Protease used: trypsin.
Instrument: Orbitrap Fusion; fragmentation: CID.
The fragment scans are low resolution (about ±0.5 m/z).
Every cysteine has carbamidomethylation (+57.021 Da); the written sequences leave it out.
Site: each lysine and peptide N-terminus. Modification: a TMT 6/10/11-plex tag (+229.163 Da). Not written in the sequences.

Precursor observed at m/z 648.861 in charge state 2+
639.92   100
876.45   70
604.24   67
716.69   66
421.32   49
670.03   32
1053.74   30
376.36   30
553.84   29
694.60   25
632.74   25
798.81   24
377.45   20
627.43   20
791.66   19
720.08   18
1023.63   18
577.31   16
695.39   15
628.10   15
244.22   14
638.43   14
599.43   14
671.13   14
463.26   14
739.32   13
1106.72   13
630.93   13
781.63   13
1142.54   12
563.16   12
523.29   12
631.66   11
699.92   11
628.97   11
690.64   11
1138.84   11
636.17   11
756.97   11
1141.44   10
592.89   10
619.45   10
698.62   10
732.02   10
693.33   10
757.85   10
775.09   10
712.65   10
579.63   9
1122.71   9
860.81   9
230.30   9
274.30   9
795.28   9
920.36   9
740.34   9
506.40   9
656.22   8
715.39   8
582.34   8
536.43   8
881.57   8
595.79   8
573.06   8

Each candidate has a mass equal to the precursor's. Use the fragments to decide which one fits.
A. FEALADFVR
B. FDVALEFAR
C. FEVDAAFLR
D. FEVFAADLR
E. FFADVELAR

A
Matched b and y ions: 13 for A, 4 for B, 7 for C, 5 for D and 5 for E.

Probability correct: 99%
Fragment matches:
mz,ion
274.30,y_2+
421.32,y_3+
506.40,b_2+
536.43,y_4+
577.31,b_3+
639.92,parent-H2O++
690.64,b_4+
791.66,y_7+
876.45,b_6+
920.36,y_8+
1023.63,b_7+
1122.71,b_8+